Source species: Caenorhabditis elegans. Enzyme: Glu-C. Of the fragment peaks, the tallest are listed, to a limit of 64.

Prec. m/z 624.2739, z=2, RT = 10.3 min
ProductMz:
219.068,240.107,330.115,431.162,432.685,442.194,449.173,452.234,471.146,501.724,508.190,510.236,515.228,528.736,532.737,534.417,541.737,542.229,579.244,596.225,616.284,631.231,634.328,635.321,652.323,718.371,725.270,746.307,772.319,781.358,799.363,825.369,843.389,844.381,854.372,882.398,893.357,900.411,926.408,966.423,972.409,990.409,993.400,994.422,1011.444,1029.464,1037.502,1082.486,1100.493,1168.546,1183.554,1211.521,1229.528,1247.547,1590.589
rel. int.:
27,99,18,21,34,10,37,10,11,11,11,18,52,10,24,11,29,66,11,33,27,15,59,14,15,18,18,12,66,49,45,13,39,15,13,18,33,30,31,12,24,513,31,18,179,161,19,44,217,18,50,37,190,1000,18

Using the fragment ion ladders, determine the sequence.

At charge 2+, a precursor m/z of 624.2739 gives a neutral mass of 1246.533 Da.

y-ion series, C-terminus onward, starting at 19.018 (water plus a proton):
y ion 596.225: +577.207 = a stretch that the mass alone does not identify
y ion 725.270: +129.045 = E
y ion 893.357: +168.087 = a mass that would fit A + P
y ion 990.409: +97.052 = P
From the final y ion to the whole peptide (MH+): 257.13 = a mass that would fit A + W, or E + K, or R + T

b ions in order from the N-terminus, measured from a proton (1.007):
b ion 652.323: +651.316 = a stretch that the mass alone does not identify
b ion 799.363: +147.040 = M(+15.99)
b ion 900.411: +101.048 = T
b ion 1029.464: +129.053 = E
b ion 1100.493: +71.029 = A
Last b -> MH+ - H2O (whole peptide): 129.04 = E

Sequence with mass gaps: [257.13 Da]P[168.087 Da]EM[+15.9949]TEAE.

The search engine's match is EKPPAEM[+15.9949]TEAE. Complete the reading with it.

257.13: EK, 257.138 by calculation
168.087: PA, 168.090 by calculation
Peptide mass: 1246.539 Da (calculated).

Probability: 0.99
Marked peaks:
ion	m/z
b8-NH3^2	442.194
internal-AEM[+15.9949]T	449.173
b9^2	515.228
b10-H2O^2	541.737
b10-NH3^2	542.229
y5	596.225
b6-H2O	634.328
b6	652.323
y6	725.270
b7-H2O	781.358
b7	799.363
b8-H2O	882.398
y8	893.357
b8	900.411
y9-CH4SO	926.408
y9-H2O	972.409
y9	990.409
b9-H2O	1011.444
b9	1029.464
b10-H2O	1082.486
b10	1100.493
precursor	1247.547